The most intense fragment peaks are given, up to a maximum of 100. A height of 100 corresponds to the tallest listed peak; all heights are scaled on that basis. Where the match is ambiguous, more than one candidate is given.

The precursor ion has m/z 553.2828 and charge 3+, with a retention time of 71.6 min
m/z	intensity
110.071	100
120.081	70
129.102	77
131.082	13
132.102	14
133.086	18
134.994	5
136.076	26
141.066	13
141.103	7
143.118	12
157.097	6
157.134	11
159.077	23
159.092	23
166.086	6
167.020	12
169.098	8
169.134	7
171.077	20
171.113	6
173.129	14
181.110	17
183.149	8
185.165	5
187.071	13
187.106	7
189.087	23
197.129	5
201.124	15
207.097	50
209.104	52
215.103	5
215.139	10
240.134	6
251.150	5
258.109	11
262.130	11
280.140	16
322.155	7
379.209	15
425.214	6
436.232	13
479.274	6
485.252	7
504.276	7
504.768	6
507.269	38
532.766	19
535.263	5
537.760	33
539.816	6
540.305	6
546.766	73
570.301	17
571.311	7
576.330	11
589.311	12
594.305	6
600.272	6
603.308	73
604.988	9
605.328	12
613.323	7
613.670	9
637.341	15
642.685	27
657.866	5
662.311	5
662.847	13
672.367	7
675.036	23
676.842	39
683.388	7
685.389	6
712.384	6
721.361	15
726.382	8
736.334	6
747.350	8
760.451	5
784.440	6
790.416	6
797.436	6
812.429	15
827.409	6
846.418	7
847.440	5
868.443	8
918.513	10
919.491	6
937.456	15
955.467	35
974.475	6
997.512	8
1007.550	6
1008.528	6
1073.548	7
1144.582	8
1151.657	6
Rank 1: HAAVGAVDFSHLFVTS, very high, 99%
PTMs: none
Precursor mass error: +0.3 ppm
Protein match: Cytoplasmic dynein 1 intermediate chain 2 (DYNC1I2, Q13409)
Order not shown by the fragments: H1-A2, V7-D8, T15-S16
Labelled peaks: 207.097 = y2; 790.416 = y7; 209.104 = b2; 280.140 = b3; 379.209 = b4; 436.232 = b5; 507.269 = b6; 721.361 = b8; 955.467 = b10; 546.766 = b11^2+; 603.308 = b12^2+; 676.842 = b13^2+; 726.382 = b14^2+; 189.087 = y2-H2O; 262.130 = b3-H2O; 937.456 = b10-H2O; 537.760 = b11-H2O^2+; 594.305 = b12-H2O^2+; 181.110 = a2; 479.274 = a6; 129.102 = VG-CO internal; 143.118 = AV-CO internal; 157.097 = VG internal; 171.113 = AV internal; 173.129 = VT-CO internal; 201.124 = VT internal; 215.103 = VD internal; 251.150 = HL internal; 485.252 = FSHL internal; 110.071 = H immonium; 120.081 = F immonium

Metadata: Organisms in this study: Escherichia coli and Homo sapiens. Experimental condition: strain: A549; material: cells. The peptides under study were measured in the absence of a protease digestion step. Fragmentation was carried out by HCD, with Orbitrap Exploris 480 as the instrument.